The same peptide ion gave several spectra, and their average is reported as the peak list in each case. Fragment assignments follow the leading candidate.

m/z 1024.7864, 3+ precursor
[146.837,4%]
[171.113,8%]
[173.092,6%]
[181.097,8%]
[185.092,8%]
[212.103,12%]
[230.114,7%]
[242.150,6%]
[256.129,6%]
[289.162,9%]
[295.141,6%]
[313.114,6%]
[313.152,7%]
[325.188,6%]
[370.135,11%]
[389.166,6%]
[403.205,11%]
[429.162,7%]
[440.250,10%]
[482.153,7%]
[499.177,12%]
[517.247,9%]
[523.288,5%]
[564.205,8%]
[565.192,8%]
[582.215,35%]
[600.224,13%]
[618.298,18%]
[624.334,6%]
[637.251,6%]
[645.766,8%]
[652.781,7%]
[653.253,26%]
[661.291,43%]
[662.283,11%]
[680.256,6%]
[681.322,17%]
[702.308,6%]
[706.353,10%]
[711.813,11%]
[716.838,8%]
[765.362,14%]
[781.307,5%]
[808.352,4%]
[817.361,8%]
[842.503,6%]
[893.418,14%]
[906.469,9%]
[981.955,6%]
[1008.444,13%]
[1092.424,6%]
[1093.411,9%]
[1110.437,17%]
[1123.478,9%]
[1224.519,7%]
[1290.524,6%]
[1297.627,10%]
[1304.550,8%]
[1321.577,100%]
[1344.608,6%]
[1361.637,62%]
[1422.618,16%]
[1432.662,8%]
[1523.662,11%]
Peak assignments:
y3 289.16
y4 403.21
y5 517.25
y6 618.30
y7 765.36
y8 893.42
y9 1008.44
y10 1123.48
y11 1224.52
y12 1321.58
y12++ 661.29
y13 1422.62
y13++ 711.81
y14 1523.66
y18++ 981.96
b2 173.09
b4 389.17
b7 680.26
b8 781.31
b11 1110.44
y12-NH3 1304.55
y12-NH3++ 652.78
y15-H2O++ 817.36
b3-H2O 256.13
b11-H2O 1092.42
b11-NH3 1093.41
b13-H2O 1290.52
int. NP 212.10
int. QT 230.11
int. LQ 242.15
int. NPT-H2O 295.14
int. NPT 313.15
int. PTDD 429.16
int. PTLQ 440.25
Interpretation: ATTDSGM[+15.9949]TTNNPTLQTTPTDDQFTNNGGR, 99%
Modifications: oxidation on M7 | Molecular formula: C122H194N38O53S | Calculated monoisotopic mass: 3071.3374 Da | Explained intensity: 56% | Bonds covered: 17 of 28 | Protein: Penicillin-binding protein activator LpoA (lpoA, P45464) | Protein positions: 506-534 | Residues the ladder does not order: A1-T2, T3-D4, S5-M7, T9-N11, P12-Q15, G27-R29

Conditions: Sampled organism(s): Escherichia coli. Fragment ions were generated by HCD.